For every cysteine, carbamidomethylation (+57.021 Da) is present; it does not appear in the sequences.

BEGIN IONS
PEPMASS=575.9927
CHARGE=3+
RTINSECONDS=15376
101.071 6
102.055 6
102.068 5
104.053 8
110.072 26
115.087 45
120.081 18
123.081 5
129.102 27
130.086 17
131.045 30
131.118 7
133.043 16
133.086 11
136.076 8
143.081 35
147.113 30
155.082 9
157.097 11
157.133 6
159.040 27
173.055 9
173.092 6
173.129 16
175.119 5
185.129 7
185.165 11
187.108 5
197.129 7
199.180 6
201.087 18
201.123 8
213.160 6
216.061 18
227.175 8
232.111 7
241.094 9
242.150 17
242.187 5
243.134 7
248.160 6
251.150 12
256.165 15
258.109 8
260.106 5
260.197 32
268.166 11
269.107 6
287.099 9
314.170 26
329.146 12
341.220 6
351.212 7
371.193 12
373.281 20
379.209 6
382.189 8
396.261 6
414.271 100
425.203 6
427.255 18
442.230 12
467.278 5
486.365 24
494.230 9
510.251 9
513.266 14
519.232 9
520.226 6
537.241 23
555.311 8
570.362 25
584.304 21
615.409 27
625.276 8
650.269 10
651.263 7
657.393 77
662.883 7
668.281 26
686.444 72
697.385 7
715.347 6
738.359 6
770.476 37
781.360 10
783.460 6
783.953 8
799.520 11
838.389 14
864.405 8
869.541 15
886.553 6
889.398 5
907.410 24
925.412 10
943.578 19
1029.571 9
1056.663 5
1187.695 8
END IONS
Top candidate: (carb)-VLQEALCVISGVPGLK 0.99
Modifications: carbamylation on the N-terminus | Calculated monoisotopic mass: 1724.9495 Da | Bonds covered: 12 of 15 | Protein match: Stalled ribosome sensor GCN1 (GCN1, Q92616) | Species: Homo sapiens | Order taken from the database: Q3-E4, G11-V12, P13-G14
Fragment matches: 414.271 y4; 657.393 y7; 115.087 a1; 770.476 y8; 143.081 b1; 260.197 y2; 147.113 y1; 129.102 y1-H2O; 314.170 EAL internal; 570.362 y6; 584.304 b5; 130.086 y1-NH3; 133.043 C(cam) immonium; 256.165 b2; 869.541 y9; 513.266 b4; 442.230 LQEA internal; 371.193 LQE internal; 329.146 QEA internal; 268.166 PGL internal; 1029.571 y10; 697.385 b6; 101.071 Q immonium; 396.261 y4-H2O; 102.055 E immonium; 242.187 y2-H2O

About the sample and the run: Taxonomy: Homo sapiens. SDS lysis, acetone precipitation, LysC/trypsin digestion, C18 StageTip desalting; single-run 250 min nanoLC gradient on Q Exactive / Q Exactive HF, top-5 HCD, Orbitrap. Recorded for this sample: material: cell line; strain: KURAMOCHI. Cleaved with trypsin. For these spectra the fragmentation method was HCD.